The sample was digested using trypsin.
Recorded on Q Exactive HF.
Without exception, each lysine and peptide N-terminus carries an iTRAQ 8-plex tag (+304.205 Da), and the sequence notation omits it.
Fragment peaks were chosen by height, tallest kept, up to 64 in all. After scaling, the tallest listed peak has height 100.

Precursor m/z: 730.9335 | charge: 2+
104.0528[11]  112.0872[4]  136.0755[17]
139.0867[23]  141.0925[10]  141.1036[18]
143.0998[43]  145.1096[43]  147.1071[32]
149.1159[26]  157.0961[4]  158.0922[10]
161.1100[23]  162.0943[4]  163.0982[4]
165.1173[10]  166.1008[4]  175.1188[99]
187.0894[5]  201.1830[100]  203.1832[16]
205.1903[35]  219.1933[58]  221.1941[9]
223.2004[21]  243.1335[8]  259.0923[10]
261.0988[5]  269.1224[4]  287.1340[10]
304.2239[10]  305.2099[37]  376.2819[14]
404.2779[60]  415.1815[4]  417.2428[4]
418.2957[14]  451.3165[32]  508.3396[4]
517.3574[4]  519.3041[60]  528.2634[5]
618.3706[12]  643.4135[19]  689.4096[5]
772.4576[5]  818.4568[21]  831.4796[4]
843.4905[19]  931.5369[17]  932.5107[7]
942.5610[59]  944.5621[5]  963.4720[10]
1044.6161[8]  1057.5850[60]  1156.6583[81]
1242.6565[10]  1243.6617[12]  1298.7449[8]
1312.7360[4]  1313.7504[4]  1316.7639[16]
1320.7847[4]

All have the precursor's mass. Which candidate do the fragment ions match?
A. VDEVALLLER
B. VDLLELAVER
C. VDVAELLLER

VDVAELLLER, listed as C.

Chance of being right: 0.99
Labelled peaks:
112.0872: immonium R-NH3
158.0922: y(1)-NH3
175.1188: y(1)
287.1340: y(2)-NH3
305.2099: whole tag
376.2819: a(1)
404.2779: b(1)
415.1815: int DVAE
417.2428: y(3)
519.3041: b(2)
618.3706: b(3)
643.4135: y(5)
689.4096: b(4)
772.4576: y(6)
818.4568: b(5)
843.4905: y(7)
931.5369: b(6)
942.5610: y(8)
1044.6161: b(7)
1057.5850: y(9)